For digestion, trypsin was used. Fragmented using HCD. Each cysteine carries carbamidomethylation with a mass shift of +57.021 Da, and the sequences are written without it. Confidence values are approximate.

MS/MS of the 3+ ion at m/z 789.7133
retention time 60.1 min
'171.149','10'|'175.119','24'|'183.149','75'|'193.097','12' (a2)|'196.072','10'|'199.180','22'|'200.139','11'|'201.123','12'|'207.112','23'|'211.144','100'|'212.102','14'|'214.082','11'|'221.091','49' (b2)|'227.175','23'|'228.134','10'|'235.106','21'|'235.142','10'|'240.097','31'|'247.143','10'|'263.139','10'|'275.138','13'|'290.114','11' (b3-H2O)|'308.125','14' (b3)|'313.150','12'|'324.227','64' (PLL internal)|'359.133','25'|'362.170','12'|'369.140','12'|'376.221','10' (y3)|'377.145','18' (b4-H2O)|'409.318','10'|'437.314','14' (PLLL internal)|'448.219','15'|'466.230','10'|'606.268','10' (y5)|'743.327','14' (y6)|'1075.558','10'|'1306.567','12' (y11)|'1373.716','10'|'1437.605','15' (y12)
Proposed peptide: YGSSVPLLLMNSFNTHDDTQK
Reliability: fairly high
Modifications: none; Molecular formula: C103H159N27O35S; Calculated monoisotopic mass: 2366.1213 Da; Error: -1.3 ppm; Intensity explained: 30%; Bonds covered: 7 of 20